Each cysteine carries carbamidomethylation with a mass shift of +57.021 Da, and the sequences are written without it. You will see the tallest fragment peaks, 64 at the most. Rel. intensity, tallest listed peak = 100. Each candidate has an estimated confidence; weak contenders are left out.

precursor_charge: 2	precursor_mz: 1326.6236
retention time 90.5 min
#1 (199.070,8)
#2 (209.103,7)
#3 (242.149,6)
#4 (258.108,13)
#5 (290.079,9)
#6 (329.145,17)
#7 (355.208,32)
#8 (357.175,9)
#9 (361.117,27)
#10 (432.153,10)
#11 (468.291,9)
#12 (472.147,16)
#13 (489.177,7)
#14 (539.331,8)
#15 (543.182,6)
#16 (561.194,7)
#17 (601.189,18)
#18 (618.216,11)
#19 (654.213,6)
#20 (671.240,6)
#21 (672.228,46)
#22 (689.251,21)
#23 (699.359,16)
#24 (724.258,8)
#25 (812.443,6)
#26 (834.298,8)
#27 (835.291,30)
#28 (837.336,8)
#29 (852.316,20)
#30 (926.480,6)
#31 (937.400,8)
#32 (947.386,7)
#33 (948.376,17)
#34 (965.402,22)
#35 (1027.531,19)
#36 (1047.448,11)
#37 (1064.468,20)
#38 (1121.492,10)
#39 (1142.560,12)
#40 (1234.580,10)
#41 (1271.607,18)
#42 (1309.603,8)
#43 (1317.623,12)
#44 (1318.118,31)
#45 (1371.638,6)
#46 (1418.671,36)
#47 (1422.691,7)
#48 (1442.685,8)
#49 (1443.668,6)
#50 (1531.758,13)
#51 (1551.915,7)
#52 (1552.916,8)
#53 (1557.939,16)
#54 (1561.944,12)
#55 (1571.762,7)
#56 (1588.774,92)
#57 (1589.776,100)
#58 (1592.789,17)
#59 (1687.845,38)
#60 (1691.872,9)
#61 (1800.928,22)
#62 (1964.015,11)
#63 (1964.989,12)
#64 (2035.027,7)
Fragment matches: 355.21 (y3), 468.29 (y4), 539.33 (y5), 699.36 (y6), 812.44 (y7), 926.48 (y8), 1027.53 (y9), 1142.56 (y10), 1271.61 (y11), 1418.67 (y12), 1531.76 (y13), 1588.77 (y14), 1687.85 (y15), 1800.93 (y16), 2035.03 (y18), 258.11 (b2), 329.15 (b3), 489.18 (b4), 618.22 (b5), 689.25 (b6), 852.32 (b7), 965.40 (b8), 1064.47 (b9), 1121.49 (b10), 1234.58 (b11), 1571.76 (y14-NH3), 472.15 (b4-NH3), 601.19 (b5-NH3), 671.24 (b6-H2O), 672.23 (b6-NH3), 835.29 (b7-NH3), 947.39 (b8-H2O), 948.38 (b8-NH3), 1047.45 (b9-NH3), 1317.62 (parent-H2O^2), 1318.12 (parent-NH3^2), 209.10 (int(HA)), 290.08 (int(CE)), 361.12 (int(EAC)), 432.15 (int(ACEA)), 1589.78 (y14 M+1)
Leading candidate: QEACEAYLVGLFEDTNLCAIHAK [secure, 99%]
Intensity explained: 81%
Taxon: Homo sapiens
Neutral mass: 2651.233 Da
Stretches of unproven order: Q1-E2, H21-K23

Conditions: Sample origin: Homo sapiens. Recorded for this sample: extract: whole proteome; method: triplex SILAC (light/medium/heavy), basic reversed-phase fractionation, Q Exactive; silac mix: light lenalidomide 1 uM, medium lenalidomide 10 uM, heavy DMSO; fraction: 11. Spectra were acquired by HCD fragmentation.